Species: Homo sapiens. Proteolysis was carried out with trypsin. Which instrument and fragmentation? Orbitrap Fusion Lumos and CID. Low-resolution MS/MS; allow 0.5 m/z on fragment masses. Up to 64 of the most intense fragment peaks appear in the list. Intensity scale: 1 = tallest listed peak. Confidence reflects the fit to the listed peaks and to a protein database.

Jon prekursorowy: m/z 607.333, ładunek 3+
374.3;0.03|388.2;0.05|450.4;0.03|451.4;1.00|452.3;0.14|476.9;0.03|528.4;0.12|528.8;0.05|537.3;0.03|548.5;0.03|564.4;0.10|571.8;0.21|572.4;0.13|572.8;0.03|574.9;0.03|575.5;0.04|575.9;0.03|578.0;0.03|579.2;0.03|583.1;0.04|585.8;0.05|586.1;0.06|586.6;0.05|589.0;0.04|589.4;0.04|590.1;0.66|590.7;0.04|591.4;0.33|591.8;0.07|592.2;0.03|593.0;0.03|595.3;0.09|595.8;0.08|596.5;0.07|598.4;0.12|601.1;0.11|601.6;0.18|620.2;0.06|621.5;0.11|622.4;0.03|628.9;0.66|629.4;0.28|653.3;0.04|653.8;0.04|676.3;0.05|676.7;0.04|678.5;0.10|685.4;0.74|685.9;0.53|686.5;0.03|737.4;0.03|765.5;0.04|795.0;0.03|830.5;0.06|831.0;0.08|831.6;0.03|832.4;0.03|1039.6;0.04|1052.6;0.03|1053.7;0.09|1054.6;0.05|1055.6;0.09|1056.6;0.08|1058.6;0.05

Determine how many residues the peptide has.
Residues: 12.

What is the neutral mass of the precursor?
It comes to 1818.977 Da, via (m/z − 1.00728) × 3.

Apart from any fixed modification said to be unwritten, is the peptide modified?
Yes. The peptide carries the following: a TMTpro tag on the N-terminus, carbamidomethylation on C4 and a TMTpro tag on K12.

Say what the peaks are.
451.4 (y1), 564.4 (y2), 621.5 (y3), 678.5 (y4), 765.5 (y5), 1055.6 (b7), 528.4 (b7^2), 571.8 (b8^2), 628.9 (b10^2), 601.6 (precursor-H2O^3), 622.4 (y3 isotope)

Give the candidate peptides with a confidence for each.
(tmtpro)-FASC(cam)VDASGGLK(tmtpro)
Match probability: 0.99
Other candidates: none

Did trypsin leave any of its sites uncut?
No, none.

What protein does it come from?
RNA-binding protein 12B (RBM12B, Q8IXT5), residues 201 to 212.

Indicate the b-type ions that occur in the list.
b7, b8 and b10.